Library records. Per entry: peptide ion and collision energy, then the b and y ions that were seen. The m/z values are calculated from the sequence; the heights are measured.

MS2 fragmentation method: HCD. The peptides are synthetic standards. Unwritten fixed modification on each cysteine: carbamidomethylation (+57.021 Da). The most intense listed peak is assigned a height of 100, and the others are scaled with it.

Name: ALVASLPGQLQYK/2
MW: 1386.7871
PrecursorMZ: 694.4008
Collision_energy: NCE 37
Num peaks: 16
147.113 5 y1
185.128 82 b2
284.197 38 b3
310.176 13 y2
355.234 6 b4
417.229 10 y7^2+
438.235 13 y3
442.266 4 b5
551.319 18 y4
679.377 4 y5
736.399 11 y6
833.452 100 y7
946.536 7 y8
1033.568 9 y9
1104.605 9 y10
1203.673 2 y11

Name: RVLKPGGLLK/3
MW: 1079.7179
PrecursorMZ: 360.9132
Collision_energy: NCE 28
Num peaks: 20
147.113 32 y1
249.182 2 b4^2+
256.177 23 b2
260.197 14 y2
292.692 100 y6^2+
297.708 15 b5^2+
354.729 11 b7^2+
356.739 2 y7^2+
369.261 76 b3
373.281 2 y3
411.271 50 b8^2+
430.302 9 y4
467.813 14 b9^2+
487.324 52 y5
497.356 96 b4
584.377 68 y6
651.430 1 b6
708.452 3 b7
712.472 2 y7
821.536 5 b8

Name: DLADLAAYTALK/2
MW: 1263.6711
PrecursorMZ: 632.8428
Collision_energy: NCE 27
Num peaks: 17
147.113 5 y1
229.118 100 b2
260.197 5 y2
300.155 33 b3
331.234 6 y3
415.182 47 b4
425.755 2 y8^2+
432.282 14 y4
528.266 16 b5
595.345 22 y5
599.304 9 b6
666.382 53 y6
670.341 4 b7
737.419 93 y7
850.503 35 y8
965.530 62 y9
1036.567 78 y10

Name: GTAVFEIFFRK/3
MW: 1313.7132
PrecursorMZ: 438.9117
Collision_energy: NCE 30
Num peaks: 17
147.113 4 y1
159.076 34 b2
225.645 1 y3^2+
230.114 3 b3
299.179 12 y4^2+
303.214 8 y2
329.182 2 b4
355.721 15 y5^2+
420.242 14 y6^2+
450.282 36 y3
493.777 100 y7^2+
543.311 31 y8^2+
578.829 34 y9^2+
597.351 98 y4
710.435 74 y5
839.477 53 y6
986.546 47 y7

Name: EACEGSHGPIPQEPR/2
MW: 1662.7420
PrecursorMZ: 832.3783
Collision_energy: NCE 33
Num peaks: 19
175.119 4 y1
272.172 48 y2
361.118 5 b3
401.214 9 y3
515.775 20 y9^2+
587.802 5 y11^2+
626.326 100 y5
652.323 3 y12^2+
732.338 13 y13^2+
767.857 13 y14^2+
771.273 18 b7
828.294 14 b8
836.462 36 y7
893.484 75 y8
925.347 3 b9
1030.543 19 y9
1038.431 31 b10
1117.575 5 y10
1174.596 13 y11

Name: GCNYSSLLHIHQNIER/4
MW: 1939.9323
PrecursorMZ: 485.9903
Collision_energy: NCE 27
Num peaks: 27
175.119 2 y1
218.059 27 b2
304.162 4 y2
330.177 3 y5^2+
332.102 3 b3
349.521 4 y8^3+
387.216 3 y9^3+
398.707 4 y6^2+
417.246 2 y3
424.911 4 y10^3+
453.921 9 y11^3+
455.249 7 y7^2+
482.932 17 y12^3+
495.166 2 b4
523.778 26 y8^2+
531.289 7 y4
537.286 19 y13^3+
575.301 10 y14^3+
580.320 25 y9^2+
636.862 12 y10^2+
659.347 6 y5
680.378 41 y11^2+
723.894 100 y12^2+
796.406 13 y6
805.426 8 y13^2+
909.490 6 y7
1046.549 3 y8

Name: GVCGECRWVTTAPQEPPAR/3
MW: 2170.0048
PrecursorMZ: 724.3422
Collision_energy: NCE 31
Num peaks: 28
157.097 6 b2
175.119 4 y1
220.634 3 y4^2+
317.128 4 b3
343.209 1 y3
397.711 37 y7^2+
433.230 3 y8^2+
440.262 51 y4
503.205 7 b8^2+
552.739 5 b9^2+
569.304 12 y5
603.263 2 b10^2+
689.306 2 b12^2+
697.363 10 y6
794.416 100 y7
819.324 5 b7
834.917 6 y14^2+
865.453 9 y8
899.439 2 y15^2+
927.949 17 y16^2+
966.500 9 y9
1005.403 6 b8
1007.965 18 y17^2+
1067.548 15 y10
1104.471 8 b9
1205.519 2 b10
1306.567 2 b11
1377.604 12 b12

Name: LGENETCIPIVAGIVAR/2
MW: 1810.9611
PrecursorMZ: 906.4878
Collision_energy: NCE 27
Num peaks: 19
171.113 1 b2
175.119 2 y1
246.156 2 y2
300.155 2 b3
345.224 4 y3
414.198 3 b4
515.330 6 y5
543.241 6 b5
586.367 11 y6
644.289 3 b6
685.436 7 y7
798.520 2 y8
804.319 6 b7
895.572 100 y9
917.403 10 b8
1008.656 12 y10
1168.687 15 y11
1269.735 15 y12
1398.777 4 y13

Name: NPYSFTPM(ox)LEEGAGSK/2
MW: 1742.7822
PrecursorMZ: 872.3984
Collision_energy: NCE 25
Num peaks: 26
147.113 2 y1
212.103 13 b2
234.145 2 y2
291.166 6 y3
362.203 2 y4
375.166 33 b3
419.225 8 y5
462.198 18 b4
517.745 9 y10^2+
548.267 7 y6
568.269 3 y11^2+
609.267 6 b5
641.803 1 y12^2+
677.310 6 y7
685.319 1 y13^2+
710.314 31 b6
766.851 12 y14^2+
790.394 3 y8
815.377 28 y15^2+
937.430 2 y9
1034.482 100 y10
1135.530 42 y11
1196.529 2 b10
1282.598 27 y12
1369.630 36 y13
1532.694 8 y14